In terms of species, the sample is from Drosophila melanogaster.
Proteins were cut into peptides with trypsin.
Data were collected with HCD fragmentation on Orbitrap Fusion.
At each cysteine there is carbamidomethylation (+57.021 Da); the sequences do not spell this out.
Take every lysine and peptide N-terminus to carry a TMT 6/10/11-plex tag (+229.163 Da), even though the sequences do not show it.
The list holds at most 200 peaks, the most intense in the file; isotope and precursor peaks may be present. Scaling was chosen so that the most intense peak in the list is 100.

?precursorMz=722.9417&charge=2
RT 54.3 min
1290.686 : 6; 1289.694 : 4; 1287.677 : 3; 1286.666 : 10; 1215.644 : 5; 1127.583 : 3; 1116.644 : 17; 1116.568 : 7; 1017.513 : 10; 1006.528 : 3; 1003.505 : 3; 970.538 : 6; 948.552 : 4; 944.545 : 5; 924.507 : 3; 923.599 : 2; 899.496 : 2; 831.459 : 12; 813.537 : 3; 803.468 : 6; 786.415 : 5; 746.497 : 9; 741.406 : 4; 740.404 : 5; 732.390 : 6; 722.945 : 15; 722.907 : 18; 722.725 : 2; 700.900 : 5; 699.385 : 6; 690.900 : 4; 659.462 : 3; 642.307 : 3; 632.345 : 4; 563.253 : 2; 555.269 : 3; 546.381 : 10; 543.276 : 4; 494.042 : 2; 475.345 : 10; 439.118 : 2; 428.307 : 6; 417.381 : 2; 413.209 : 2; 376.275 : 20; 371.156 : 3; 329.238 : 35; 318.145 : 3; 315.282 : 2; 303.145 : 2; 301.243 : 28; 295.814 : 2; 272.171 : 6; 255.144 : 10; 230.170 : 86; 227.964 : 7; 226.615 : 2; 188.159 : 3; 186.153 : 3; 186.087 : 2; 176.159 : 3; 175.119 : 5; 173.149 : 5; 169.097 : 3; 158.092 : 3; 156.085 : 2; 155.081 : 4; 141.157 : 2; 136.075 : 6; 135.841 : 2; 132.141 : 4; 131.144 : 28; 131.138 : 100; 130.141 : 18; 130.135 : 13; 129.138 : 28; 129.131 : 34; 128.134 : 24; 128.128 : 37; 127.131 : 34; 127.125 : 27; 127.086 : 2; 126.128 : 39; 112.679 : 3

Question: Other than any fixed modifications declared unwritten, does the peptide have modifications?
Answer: No, none.

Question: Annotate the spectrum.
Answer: 376.275 y1 +K, 475.345 y2 +V, 546.381 y3 +A, 659.462 y4 +I, 746.497 y5 +S, 948.552 y7 +SD, 1116.644 y9 +PA, 329.238 b1 +V, 699.385 b5, 786.415 b6 +S, 899.496 b7 +I, 970.538 b8 +A, 301.243 a1, 722.945 p++, 371.156 int(PASD), 230.170 whole tag, 126.128 reporter ion, 127.125 reporter ion, 127.131 reporter ion, 128.128 reporter ion, 128.134 reporter ion, 129.131 reporter ion, 129.138 reporter ion, 130.135 reporter ion, 130.141 reporter ion, 131.138 reporter ion, 131.144 reporter ion, 132.141 reporter ion isotope

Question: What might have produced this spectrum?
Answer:
1. VPASDSIAVK, firm

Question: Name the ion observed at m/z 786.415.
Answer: Peak at m/z 786.415, assigned b6: the first 6 residues (VPASDS), charge 1+.

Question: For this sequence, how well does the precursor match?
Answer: Theoretical m/z 722.9424; mass error -1.0 ppm.